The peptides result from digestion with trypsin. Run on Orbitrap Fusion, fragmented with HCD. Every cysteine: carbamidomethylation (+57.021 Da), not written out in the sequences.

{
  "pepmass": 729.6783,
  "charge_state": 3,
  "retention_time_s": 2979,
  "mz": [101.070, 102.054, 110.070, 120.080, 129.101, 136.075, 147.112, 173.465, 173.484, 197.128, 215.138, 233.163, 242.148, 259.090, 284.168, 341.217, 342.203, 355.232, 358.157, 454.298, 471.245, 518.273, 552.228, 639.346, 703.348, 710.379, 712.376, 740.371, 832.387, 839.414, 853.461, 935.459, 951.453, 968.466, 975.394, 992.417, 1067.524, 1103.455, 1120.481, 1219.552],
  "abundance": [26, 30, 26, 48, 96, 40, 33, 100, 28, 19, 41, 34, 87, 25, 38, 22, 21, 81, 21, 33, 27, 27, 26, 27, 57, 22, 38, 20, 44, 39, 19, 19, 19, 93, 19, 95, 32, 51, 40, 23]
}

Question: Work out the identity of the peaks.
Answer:
147.112 → y1 +K
284.168 → y2 +H
518.273 → y4 +SF
703.348 → y6 +GQ
832.387 → y7 +E
992.417 → y8 +C
1120.481 → y9 +Q
1219.552 → y10 +V
639.346 → b5
710.379 → b6 +A
839.414 → b7 +E
968.466 → b8 +E
1067.524 → b9 +V
129.101 → y1-H2O
975.394 → y8-NH3
1103.455 → y9-NH3
552.228 → y9-NH3²⁺
951.453 → b8-NH3
259.090 → internal EE
358.157 → internal EEV
101.070 → immonium Q
102.054 → immonium E
110.070 → immonium H
120.080 → immonium F
136.075 → immonium Y

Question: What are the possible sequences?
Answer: KTVYFAEEVQCEGQSFHK
Confidence: 0.99

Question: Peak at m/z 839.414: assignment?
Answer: m/z 839.414: b7, the first 7 residues (KTVYFAE), charge 1+.